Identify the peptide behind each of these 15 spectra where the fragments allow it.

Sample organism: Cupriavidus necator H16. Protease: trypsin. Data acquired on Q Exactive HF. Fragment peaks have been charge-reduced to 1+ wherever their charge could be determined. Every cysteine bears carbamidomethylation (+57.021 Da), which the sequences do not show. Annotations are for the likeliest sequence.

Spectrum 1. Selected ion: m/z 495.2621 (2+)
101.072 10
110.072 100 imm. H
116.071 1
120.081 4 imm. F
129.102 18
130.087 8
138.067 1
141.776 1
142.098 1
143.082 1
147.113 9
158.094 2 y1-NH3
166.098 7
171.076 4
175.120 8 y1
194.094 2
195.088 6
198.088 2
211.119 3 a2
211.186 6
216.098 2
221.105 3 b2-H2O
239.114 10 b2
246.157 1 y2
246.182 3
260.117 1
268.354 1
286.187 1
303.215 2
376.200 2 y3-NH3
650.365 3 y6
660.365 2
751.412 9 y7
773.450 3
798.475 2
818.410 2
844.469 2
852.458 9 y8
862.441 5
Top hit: HTTASVFAR (0.99)

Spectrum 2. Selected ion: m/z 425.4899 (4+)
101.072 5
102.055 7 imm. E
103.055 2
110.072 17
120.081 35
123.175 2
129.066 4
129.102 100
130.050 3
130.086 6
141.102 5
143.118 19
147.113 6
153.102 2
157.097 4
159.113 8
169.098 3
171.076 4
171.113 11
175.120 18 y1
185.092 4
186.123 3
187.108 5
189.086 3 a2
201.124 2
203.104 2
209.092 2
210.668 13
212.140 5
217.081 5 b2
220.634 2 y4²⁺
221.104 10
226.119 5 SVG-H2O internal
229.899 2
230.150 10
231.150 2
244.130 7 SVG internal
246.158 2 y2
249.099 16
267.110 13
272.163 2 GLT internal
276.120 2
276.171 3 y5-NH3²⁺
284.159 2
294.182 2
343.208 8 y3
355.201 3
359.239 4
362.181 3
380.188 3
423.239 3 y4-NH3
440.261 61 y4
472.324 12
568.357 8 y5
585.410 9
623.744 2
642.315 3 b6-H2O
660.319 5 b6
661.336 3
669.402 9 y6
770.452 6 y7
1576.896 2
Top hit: TDKVESVGLTTKPPAR (0.99)

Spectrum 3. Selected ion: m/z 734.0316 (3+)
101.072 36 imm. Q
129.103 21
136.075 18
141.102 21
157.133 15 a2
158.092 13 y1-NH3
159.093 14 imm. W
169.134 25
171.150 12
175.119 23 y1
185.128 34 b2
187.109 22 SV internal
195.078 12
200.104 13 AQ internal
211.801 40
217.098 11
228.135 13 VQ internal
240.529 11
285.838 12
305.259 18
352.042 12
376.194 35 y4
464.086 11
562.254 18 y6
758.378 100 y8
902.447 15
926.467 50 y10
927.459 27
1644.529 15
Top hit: LAAQGWSSVVQM[Oxidation]PAPVADGSGR (0.90)

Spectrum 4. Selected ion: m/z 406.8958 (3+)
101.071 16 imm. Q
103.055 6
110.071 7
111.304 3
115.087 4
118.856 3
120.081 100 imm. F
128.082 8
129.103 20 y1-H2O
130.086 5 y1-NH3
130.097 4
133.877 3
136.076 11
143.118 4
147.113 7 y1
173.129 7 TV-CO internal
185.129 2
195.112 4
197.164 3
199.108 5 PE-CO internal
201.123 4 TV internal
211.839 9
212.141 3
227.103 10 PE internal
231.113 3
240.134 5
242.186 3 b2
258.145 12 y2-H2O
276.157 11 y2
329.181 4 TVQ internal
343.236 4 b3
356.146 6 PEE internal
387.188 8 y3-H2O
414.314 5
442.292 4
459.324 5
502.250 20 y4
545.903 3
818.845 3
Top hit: KITVQFPEEK (0.99)

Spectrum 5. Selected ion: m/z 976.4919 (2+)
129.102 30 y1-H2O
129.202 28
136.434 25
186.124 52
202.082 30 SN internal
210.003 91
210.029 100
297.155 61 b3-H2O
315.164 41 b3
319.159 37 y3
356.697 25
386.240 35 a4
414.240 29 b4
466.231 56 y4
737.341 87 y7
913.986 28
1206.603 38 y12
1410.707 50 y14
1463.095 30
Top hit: ISNVQGFGLEAVGVDFGDK (0.90)

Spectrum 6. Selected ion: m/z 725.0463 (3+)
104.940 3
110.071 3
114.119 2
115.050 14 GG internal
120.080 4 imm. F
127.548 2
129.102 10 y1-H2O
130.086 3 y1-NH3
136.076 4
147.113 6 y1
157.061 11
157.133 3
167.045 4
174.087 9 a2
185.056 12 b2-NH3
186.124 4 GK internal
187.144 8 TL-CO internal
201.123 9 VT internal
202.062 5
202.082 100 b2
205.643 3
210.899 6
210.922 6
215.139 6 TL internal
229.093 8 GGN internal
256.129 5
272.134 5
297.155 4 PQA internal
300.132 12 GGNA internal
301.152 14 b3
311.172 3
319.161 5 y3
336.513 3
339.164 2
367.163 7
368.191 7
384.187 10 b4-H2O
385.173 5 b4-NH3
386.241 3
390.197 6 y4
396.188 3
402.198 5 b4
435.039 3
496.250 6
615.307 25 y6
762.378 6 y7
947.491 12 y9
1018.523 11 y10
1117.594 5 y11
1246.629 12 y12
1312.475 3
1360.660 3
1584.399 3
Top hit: SNVTLGGNAIEVAGKFPQAGDK (0.99)

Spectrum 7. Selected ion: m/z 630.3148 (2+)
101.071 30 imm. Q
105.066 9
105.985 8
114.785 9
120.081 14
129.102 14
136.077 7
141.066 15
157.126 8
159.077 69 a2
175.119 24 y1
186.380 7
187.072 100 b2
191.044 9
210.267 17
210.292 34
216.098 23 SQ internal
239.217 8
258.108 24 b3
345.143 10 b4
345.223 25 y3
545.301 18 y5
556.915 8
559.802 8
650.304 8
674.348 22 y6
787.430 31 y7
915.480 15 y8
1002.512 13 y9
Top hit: DAASQLEAEGIR (0.99)

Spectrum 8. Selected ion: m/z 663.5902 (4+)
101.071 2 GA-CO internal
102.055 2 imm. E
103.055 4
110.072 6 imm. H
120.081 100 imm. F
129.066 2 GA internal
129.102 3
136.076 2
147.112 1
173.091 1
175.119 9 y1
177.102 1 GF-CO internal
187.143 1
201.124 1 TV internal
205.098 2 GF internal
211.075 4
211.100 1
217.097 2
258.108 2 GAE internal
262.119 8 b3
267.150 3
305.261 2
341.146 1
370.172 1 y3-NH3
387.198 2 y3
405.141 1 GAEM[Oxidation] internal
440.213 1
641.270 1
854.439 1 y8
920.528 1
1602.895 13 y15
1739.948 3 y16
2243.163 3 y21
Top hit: GGFFGAEM[Oxidation]VHPTVRPVVPGEALPDR (0.90)

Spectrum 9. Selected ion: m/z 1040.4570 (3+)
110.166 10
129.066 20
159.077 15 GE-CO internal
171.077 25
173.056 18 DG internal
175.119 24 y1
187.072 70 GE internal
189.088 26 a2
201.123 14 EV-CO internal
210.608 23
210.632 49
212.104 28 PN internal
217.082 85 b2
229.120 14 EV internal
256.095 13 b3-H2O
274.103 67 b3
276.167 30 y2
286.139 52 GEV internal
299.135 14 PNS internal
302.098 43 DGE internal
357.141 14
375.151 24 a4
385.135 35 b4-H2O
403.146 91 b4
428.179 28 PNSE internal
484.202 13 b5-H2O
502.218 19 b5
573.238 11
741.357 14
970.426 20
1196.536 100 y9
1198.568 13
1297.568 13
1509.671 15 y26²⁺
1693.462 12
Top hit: TDGEVADPNSEIAFTM[Oxidation]QTPEYCKNETR (0.90)

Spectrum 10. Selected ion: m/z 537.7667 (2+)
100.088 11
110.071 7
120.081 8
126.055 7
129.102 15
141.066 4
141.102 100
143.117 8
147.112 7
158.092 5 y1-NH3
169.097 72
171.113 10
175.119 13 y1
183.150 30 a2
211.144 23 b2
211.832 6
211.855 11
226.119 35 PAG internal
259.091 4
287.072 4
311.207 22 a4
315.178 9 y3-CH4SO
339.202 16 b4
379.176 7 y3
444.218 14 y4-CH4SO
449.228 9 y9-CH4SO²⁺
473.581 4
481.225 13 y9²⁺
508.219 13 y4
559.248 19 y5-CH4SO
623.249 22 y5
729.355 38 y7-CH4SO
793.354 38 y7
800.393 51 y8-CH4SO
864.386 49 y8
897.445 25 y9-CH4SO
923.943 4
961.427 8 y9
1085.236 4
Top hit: IPAGIDEGM[Oxidation]R (0.99)

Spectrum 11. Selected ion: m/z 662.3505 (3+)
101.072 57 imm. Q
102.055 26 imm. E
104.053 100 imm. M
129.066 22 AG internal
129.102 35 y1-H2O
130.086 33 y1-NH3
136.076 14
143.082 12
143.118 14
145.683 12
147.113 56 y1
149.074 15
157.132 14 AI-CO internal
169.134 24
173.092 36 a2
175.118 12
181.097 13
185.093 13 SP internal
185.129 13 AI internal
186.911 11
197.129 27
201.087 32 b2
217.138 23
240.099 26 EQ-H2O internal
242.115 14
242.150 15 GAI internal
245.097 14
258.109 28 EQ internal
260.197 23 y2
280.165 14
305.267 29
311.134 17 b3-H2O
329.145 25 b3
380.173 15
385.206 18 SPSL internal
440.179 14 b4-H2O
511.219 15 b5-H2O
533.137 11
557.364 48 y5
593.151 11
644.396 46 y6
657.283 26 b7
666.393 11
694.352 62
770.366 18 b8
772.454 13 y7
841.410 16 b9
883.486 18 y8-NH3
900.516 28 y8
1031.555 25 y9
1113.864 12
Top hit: AEQEAGAIALMQQSPSLIK (0.50); AEQEAGALALMQQSPSLIK (0.50)

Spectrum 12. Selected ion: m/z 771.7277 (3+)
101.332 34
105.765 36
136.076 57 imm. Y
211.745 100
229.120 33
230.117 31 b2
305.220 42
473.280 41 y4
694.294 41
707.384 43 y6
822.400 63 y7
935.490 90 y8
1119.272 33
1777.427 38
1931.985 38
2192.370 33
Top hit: QTPDAPALDAADLVLDYAGLQR (0.60)

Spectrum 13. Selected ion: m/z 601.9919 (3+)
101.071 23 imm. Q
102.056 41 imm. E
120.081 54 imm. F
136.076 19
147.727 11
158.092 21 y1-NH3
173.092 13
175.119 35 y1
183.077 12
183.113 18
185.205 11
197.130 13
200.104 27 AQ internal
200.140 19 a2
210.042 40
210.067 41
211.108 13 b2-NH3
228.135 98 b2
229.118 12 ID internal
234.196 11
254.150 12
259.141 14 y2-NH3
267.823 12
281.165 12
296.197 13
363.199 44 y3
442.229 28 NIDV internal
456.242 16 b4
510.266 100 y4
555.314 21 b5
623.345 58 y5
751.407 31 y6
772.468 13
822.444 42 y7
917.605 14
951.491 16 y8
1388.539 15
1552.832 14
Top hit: INIDVLNAEAQLFSTR (0.99)

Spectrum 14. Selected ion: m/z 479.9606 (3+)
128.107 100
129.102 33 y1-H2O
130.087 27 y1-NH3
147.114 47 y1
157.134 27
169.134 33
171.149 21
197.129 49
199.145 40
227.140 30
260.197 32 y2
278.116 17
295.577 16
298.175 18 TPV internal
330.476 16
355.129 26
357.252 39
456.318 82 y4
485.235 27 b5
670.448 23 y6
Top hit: QAGDLVALLTPVIK (0.90)

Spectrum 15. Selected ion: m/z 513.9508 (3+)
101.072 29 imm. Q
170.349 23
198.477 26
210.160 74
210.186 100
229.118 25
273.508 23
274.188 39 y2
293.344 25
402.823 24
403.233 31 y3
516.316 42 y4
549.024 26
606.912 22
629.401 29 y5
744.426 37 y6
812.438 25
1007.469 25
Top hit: TPAGVEQIDILEVR (0.90)